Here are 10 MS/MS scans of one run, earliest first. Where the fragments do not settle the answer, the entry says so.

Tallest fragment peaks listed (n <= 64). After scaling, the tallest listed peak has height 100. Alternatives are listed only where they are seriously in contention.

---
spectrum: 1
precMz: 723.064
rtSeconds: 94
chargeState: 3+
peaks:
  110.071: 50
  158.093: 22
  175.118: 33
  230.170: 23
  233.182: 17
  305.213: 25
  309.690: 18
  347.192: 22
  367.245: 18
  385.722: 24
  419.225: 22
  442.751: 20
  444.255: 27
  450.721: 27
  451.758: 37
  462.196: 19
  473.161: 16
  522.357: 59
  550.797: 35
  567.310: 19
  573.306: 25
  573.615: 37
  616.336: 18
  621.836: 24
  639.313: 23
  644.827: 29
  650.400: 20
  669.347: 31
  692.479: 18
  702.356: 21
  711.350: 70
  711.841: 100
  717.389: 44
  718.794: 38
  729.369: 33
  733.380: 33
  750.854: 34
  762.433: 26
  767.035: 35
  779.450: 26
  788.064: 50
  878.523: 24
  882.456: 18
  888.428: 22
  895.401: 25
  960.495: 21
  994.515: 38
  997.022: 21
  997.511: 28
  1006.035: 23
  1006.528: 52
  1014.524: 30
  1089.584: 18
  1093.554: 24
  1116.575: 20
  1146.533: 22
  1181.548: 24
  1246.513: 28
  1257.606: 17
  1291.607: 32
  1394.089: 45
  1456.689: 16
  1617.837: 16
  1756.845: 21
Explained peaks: 522.357: y2 +AK[+304.2071]; 779.450: y4 +QE; 878.523: y5 +V; 451.758: b5++; 644.827: b8++ +EEQ; 762.433: y4-NH3; 442.751: b5-H2O++; 1014.524: b6-NH3; 305.213: whole tag
ID: [+304.2071]-RQQGQEEQVQEAK[+304.2071] via the M+1 peak
ID confidence: 60%

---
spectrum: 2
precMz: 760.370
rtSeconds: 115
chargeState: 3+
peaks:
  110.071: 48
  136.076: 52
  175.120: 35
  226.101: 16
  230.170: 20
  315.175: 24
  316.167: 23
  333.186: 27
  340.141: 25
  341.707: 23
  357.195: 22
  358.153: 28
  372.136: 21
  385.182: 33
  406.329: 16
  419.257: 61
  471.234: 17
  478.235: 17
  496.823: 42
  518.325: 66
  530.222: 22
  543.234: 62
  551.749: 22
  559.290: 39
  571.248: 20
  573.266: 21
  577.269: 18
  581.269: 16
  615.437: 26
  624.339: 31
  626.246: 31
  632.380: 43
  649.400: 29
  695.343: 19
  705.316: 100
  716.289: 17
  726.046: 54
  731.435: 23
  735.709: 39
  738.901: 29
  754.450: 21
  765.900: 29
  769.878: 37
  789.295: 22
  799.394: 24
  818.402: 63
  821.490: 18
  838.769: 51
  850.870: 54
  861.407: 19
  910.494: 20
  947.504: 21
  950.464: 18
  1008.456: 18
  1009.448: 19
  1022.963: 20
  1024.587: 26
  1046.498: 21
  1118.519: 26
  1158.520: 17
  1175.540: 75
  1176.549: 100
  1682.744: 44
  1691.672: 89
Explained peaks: 175.120: y1 +R; 333.186: y3 +GT; 705.316: y6 +NEE; 818.402: y7 +L; 478.235: y8++ +H; 1118.519: y9 +Y; 1175.540: y10 +G; 419.257: b1 +[+304.2071]-N; 518.325: b2 +V; 315.175: y3-H2O; 316.167: y3-NH3; 573.266: y5-H2O; 1158.520: y10-NH3; 358.153: int(GYH); 471.234: int(GYHL); 110.071: immonium H; 136.076: immonium Y; 1176.549: y10 13C
ID: [+304.2071]-NVPN[+0.9840]C[+57.0215]GRGYHLNEEGTR via the M+1 peak
ID confidence: 85%
Matched intensity: 38%

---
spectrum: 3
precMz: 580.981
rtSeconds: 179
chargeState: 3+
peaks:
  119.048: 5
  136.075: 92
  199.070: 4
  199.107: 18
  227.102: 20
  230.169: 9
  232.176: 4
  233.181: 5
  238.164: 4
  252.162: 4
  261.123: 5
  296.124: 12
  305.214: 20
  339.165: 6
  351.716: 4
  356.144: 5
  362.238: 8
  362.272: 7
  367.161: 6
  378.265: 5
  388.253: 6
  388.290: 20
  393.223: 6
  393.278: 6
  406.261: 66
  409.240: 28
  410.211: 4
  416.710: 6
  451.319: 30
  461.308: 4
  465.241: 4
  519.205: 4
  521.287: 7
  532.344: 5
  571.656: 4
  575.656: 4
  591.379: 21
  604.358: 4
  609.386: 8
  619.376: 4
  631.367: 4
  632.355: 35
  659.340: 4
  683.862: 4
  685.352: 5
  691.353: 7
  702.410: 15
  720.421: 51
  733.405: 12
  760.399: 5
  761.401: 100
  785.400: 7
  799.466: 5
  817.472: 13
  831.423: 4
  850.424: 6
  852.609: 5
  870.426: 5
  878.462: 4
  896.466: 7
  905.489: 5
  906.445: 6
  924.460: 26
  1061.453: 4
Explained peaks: 451.319: y1 +K[+304.2071]; 591.379: y3 +S[-18.0106]A; 720.421: y4 +E; 817.472: y5 +P; 409.240: y5++; 406.261: b1 +[+304.2071]-T; 632.355: b3 +PE; 761.401: b4 +E; 924.460: b5 +Y; 702.410: y4-H2O; 799.466: y5-H2O; 659.340: y9-H2O++; 906.445: b5-H2O; 378.265: a1; 604.358: a3; 733.405: a4; 896.466: a5; 199.070: int(ES[-18.0106]); 199.107: int(PE-CO); 227.102: int(PE); 261.123: int(YP); 296.124: int(PES[-18.0106]); 356.144: int(PEE); 367.161: int(PES[-18.0106]A); 519.205: int(PEEY); 136.075: immonium Y; 305.214: whole tag
ID: [+304.2071]-TPEEYPES[-18.0106]AK[+304.2071]
ID confidence: 65%
Other possibilities: [+304.2071]-TPEEYPE[-18.0106]SAK[+304.2071], 25%
Positional isomers that this scan does not fully resolve.

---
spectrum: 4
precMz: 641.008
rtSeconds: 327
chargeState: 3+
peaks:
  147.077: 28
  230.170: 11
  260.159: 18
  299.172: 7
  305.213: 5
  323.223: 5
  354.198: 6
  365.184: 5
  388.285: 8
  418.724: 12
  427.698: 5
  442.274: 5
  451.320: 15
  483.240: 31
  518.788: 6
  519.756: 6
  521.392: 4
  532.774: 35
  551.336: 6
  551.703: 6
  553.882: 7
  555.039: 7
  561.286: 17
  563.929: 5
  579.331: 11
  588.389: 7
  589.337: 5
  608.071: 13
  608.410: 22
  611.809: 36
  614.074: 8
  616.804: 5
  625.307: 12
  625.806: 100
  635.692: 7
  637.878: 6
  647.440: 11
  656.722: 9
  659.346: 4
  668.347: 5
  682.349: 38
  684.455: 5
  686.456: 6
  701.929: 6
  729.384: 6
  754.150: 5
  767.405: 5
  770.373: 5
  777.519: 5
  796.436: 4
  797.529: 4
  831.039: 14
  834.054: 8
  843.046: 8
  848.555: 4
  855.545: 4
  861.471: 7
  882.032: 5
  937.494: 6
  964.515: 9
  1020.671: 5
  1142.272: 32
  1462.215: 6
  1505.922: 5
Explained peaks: 147.077: y1 +Q; 260.159: y2 +I; 442.274: b1 +[+304.2071]-H; 579.331: b2 +H; 354.198: b3++ +Q; 418.724: b4++ +E; 483.240: b5++ +E; 532.774: b6++ +V; 561.286: b7++ +G; 625.806: b8++ +E; 682.349: b9++ +L; 767.405: b11++ +LG; 616.804: b8-H2O++; 551.336: a2; 299.172: int(LGQ); 305.213: whole tag
ID: [+304.2071]-HHQEEVGELLGQIQ
ID confidence: 99%
Matched intensity: 45%

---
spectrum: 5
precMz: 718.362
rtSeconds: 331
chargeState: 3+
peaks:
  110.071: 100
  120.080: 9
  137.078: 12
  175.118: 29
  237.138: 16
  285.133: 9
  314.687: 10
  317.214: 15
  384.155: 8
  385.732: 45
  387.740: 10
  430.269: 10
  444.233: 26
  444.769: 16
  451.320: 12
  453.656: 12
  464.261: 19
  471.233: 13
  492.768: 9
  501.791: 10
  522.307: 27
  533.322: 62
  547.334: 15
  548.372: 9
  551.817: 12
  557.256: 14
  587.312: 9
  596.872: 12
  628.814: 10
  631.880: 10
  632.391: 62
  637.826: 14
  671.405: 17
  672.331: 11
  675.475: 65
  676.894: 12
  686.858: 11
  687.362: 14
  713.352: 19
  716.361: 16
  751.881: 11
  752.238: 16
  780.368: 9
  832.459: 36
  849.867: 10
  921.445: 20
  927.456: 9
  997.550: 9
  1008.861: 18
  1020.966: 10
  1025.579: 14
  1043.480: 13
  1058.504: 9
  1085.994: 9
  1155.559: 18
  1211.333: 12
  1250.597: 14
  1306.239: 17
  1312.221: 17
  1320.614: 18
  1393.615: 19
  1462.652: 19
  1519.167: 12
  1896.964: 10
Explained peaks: none made
ID: no peptide assigned

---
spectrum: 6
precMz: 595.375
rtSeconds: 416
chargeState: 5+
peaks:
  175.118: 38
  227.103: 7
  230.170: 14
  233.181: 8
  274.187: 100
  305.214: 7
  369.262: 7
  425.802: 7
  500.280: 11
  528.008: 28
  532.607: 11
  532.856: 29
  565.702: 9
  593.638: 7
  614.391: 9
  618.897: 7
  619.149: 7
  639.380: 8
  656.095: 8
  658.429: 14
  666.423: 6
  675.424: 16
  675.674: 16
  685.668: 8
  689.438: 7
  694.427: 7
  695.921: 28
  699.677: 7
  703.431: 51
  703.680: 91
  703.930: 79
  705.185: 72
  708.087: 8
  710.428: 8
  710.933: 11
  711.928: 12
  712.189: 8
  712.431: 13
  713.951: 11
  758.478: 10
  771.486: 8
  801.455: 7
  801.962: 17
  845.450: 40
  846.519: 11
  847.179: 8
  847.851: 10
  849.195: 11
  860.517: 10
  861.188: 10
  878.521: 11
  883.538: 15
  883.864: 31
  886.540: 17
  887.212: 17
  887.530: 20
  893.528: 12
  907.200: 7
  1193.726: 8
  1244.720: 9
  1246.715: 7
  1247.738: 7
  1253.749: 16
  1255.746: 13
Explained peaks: 175.118: y1 +R; 274.187: y2 +V; 500.280: y4 +PE; 845.450: y7 +PFT; 639.380: y8++ +K[+304.2071]; 695.921: y9++ +L; 801.962: y11++ +PD; 708.087: y13+++ +SK[+304.2071]; 369.262: b1++ +[+304.2071]-K[+304.2071]; 425.802: b2++ +I; 528.008: b6+++; 565.702: b7+++ +L; 305.214: whole tag
ID: [+304.2071]-K[+304.2071]ISK[+304.2071]PDLK[+304.2071]PFTPEVR via the M+1 peak
ID confidence: 99%
Matched intensity: 27%

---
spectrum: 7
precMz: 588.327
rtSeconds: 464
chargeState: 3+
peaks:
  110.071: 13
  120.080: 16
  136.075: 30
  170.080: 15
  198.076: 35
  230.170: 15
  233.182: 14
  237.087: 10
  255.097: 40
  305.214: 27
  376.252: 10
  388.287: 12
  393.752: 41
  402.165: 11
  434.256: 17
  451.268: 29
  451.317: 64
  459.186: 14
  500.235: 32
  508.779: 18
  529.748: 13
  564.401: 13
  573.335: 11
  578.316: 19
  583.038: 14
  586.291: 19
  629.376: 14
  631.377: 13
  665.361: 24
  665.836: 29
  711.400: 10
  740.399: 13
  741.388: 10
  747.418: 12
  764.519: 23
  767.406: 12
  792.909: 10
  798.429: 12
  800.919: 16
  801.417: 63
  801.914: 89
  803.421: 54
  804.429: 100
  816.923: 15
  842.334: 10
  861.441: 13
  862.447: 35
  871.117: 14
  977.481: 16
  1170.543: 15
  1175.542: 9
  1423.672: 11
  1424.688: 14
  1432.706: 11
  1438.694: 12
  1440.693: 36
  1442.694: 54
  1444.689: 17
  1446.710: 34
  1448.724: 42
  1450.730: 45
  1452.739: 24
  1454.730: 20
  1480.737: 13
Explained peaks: 451.317: y1 +K[+304.2071]; 564.401: y2 +L; 764.519: y4 +SI; 451.268: y5++ +D[+21.9819]; 508.779: y6++ +D; 665.361: y9++ +LAE; 434.256: b1 +[+304.2071]-E; 747.418: b4 +LAE; 862.447: b5 +D; 305.214: whole tag
ID: [+304.2071]-ELAEDDSILK[+304.2071] and a sodium ion in place of a proton (+21.982 Da), position not fixed by the fragments
ID confidence: 90%

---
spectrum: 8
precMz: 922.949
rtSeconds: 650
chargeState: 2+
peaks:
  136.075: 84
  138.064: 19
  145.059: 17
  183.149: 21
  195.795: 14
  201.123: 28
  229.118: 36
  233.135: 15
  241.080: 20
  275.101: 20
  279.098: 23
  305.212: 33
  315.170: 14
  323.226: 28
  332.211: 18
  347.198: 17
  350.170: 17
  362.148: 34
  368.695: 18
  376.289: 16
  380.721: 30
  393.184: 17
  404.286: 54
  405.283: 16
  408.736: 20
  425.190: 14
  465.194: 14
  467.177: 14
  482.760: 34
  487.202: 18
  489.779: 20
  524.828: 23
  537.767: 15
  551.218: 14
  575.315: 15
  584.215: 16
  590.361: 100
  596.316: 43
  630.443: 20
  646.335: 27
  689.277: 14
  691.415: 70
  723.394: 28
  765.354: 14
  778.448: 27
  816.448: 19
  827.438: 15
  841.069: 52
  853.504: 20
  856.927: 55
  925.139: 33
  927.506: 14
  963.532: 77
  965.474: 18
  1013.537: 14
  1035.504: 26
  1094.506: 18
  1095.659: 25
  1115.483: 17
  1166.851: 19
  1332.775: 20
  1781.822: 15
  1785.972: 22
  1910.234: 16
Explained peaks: 404.286: b1 +[+304.2071]-V; 590.361: b2 +W; 691.415: b3 +T; 778.448: b4 +S; 963.532: b6 +GQ; 229.118: y2-H2O; 376.289: a1; 136.075: immonium Y
ID: [+304.2071]-VWTSGQVEEYDLD
ID confidence: 30%

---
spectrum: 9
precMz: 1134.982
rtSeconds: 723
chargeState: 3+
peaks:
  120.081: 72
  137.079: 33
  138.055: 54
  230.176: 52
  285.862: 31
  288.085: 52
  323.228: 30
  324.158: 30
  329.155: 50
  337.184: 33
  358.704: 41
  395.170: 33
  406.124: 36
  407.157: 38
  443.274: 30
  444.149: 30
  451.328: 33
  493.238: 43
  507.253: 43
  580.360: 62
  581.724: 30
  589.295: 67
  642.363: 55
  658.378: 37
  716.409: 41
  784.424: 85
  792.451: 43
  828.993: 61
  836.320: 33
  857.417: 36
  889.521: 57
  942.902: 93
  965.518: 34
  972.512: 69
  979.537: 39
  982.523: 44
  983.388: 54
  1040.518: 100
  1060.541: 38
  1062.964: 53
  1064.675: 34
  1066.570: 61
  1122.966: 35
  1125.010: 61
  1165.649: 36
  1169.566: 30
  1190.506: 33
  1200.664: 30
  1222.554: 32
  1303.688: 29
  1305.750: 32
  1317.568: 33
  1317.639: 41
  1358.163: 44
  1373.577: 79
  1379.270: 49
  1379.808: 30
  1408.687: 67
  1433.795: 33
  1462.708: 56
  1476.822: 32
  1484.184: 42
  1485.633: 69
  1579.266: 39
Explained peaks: 451.328: y1 +K[+304.2071]; 1200.664: y19++; 1305.750: y21++ +PL; 1379.270: y22++ +F; 792.451: b5; 889.521: b6 +P; 120.081: immonium F
ID: [+304.2071]-GPSVFPLAPSSK[+304.2071]STSGGTAALGC[+57.0215]LVK[+304.2071] via the M+1 peak
ID confidence: 40%

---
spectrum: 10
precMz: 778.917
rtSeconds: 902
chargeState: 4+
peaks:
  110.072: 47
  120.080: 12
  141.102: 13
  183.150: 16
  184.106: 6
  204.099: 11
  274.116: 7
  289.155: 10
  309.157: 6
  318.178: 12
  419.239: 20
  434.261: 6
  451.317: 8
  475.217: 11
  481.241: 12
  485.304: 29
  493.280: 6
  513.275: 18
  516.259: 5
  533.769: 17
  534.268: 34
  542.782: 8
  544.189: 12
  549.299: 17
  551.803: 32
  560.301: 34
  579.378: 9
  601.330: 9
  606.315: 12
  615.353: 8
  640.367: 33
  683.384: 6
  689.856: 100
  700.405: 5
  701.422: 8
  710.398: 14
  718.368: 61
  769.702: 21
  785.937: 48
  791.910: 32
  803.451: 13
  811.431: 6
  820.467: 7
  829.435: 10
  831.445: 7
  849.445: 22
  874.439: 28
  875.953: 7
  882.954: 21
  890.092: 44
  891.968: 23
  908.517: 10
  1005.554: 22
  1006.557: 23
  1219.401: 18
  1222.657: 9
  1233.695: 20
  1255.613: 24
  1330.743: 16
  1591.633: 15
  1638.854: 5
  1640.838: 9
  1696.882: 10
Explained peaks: 700.405: y6; 419.239: y7++ +H; 908.517: y8 +A; 1005.554: y9 +P; 560.301: y10++ +N; 820.467: b4; 533.769: b6++ +MD; 689.856: b9++ +ALQ; 718.368: b10++ +G; 791.910: b11++ +F; 891.968: b13++ +LS; 683.384: y6-NH3; 803.451: b4-NH3; 882.954: b13-H2O++; 318.178: int(GFL); 493.280: int(PLNPA); 110.072: immonium H; 120.080: immonium F; 534.268: b6++ 13C; 1006.557: y9 13C
ID: [+304.2071]-RPDFMDALQGFLSPLNPAHQLGNLR via the M+1 peak
ID confidence: 90%
Matched intensity: 44%

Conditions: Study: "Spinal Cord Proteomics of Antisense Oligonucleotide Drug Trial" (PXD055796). Sample: Homo sapiens. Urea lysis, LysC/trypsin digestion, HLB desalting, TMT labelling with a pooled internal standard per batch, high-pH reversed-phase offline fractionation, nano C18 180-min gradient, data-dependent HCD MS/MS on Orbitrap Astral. Sample details: run type: fraction series; material: spinal cord tissue; extract: high-pH reversed-phase peptide fraction; fraction: 49. The sample was digested using trypsin. Instrument used: Orbitrap Astral. Fragmentation used: HCD.